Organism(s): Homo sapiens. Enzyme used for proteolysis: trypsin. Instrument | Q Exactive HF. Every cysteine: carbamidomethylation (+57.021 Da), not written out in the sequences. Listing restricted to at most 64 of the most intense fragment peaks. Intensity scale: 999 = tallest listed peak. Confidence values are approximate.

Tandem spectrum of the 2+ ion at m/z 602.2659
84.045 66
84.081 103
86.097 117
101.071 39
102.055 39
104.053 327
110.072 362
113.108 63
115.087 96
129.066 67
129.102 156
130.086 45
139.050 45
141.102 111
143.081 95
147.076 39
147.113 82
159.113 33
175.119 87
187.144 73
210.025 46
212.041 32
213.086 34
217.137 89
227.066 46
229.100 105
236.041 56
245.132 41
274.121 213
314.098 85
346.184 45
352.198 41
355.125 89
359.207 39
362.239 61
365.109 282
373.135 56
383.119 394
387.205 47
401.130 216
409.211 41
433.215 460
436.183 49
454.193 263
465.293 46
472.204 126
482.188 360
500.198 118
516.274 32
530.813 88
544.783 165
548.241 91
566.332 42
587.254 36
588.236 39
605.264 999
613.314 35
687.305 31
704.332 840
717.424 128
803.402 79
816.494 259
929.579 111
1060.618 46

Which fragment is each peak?
84.05 is a1, 101.07 is immonium Q, 175.12 is y1, 227.07 is b2, 314.10 is b3, 346.18 is y3, 373.14 is a4, 383.12 is b4-H2O, 401.13 is b4, 433.22 is y4, 472.20 is a5, 482.19 is b5-H2O, 500.20 is b5, 548.24 is y5, 587.25 is y6-H2O, 588.24 is y6-NH3, 605.26 is y6, 687.31 is y7-NH3, 704.33 is y7, 803.40 is y8

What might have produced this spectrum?
  (-17.03)-QDSSVVGDSGNR: 0.99